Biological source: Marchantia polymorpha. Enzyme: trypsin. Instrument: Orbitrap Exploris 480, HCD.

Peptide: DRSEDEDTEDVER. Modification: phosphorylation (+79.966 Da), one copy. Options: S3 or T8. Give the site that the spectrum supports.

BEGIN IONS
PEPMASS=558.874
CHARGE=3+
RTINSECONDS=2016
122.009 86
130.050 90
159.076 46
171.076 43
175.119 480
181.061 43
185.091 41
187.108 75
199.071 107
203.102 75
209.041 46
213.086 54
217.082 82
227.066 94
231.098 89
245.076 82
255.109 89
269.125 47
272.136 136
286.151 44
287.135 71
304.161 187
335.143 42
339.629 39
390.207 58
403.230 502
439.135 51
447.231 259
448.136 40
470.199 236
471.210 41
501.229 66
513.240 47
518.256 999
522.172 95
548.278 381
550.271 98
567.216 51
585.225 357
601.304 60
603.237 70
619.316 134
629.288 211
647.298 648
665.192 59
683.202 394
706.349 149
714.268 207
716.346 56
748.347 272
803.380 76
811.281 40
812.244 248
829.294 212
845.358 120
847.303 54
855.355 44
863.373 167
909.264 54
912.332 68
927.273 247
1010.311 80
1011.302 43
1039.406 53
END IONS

S3 bears the modification, and the peptide is DRS[+79.9663]EDEDTEDVER. With the modification on S3 there is a fit to b5 at 683.202, y6 at 748.347 and b6 at 812.244; with it on T8 there is not.

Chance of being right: 99%
Peak labels:
- 175.119: y1
- 304.161: y2
- 403.230: y3
- 518.256: y4
- 647.298: y5
- 748.347: y6
- 863.373: y7
- 272.136: b2
- 439.135: b3
- 683.202: b5
- 812.244: b6
- 927.273: b7
- 286.151: y2-H2O
- 287.135: y2-NH3
- 501.229: y4-NH3
- 629.288: y5-H2O
- 845.358: y7-H2O
- 255.109: b2-NH3
- 470.199: b4-H3PO4
- 585.225: b5-H3PO4
- 665.192: b5-H2O
- 714.268: b6-H3PO4
- 829.294: b7-H3PO4
- 909.264: b7-H2O
- 1010.311: b8-H2O
- 199.071: int(DT-H2O)
- 203.102: int(TE-CO)
- 213.086: int(TE-H2O)
- 217.082: int(DT)
- 227.066: int(ED-H2O)
- 231.098: int(TE)
- 245.076: int(ED)